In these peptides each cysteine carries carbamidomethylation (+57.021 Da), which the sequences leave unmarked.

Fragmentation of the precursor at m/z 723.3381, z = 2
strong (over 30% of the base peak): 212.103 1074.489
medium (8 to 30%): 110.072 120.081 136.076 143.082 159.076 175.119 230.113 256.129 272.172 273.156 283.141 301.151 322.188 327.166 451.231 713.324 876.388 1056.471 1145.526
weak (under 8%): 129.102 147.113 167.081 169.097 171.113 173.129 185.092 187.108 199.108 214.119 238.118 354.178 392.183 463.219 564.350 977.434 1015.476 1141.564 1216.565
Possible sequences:
1. ASAAAPTYFDEFR: 0.99
Mass error: -0.4 ppm
Intensity explained: 78%
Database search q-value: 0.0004
Observed mass: 1444.662 Da
Stretches of unproven order: A1-S2, F9-D10
Peak labels: {"Imm-F": 120.081, "Imm-Y": 136.076, "AA internal": 143.082, "b2": 159.076, "AP internal": 169.097, "PT-CO internal": 171.113, "y1": 175.119, "PT internal": 199.108, "b3-H2O": 212.103, "AAA internal": 214.119, "b3": 230.113, "a4": 273.156, "b4-H2O": 283.141, "b4": 301.151, "y2": 322.188, "b5-H2O": 354.178, "y3": 451.231, "y5": 713.324, "y6": 876.388, "y7": 977.434, "y8-H2O": 1056.471, "y8": 1074.489, "y9": 1145.526, "y10": 1216.565}

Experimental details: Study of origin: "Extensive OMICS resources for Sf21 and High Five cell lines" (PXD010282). The study covers Spodoptera frugiperda and Trichoplusia ni. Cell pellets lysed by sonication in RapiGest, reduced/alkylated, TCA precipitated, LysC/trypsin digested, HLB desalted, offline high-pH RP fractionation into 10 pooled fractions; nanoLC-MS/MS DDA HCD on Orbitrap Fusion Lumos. Conditions of this sample: strain: Sf21; material: cells; extract: tryptic peptides, high pH reversed-phase prefractionated; method: MaxQuant Andromeda peak list, HCD FTMS. Digestion was done with trypsin. Processing: isotope clusters collapsed and converted to charge 1; other peaks left as measured.